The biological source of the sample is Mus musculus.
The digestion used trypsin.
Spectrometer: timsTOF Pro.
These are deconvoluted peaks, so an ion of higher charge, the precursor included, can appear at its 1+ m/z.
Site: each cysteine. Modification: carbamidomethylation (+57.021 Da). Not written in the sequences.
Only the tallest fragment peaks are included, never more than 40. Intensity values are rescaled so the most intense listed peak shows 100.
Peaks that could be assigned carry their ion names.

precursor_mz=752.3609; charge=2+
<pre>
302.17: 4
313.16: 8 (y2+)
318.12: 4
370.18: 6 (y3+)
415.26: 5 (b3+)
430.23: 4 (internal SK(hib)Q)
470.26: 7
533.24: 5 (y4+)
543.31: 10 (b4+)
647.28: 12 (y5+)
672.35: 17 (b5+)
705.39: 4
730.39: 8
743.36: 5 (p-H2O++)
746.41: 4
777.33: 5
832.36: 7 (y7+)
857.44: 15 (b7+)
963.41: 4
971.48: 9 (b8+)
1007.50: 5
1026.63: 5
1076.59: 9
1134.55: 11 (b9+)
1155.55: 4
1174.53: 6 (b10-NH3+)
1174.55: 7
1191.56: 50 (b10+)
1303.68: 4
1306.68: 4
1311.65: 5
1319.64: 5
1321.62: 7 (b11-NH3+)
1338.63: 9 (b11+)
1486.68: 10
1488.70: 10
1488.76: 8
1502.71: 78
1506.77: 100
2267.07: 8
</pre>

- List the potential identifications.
  - LSK(hib)QEGQNYGFF: high, 90%

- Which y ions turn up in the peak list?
  y2, y3, y4, y5 and y7.

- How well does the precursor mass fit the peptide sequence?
  Computed m/z 752.3594, giving +2.1 ppm error.

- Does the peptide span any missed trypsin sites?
  There are none.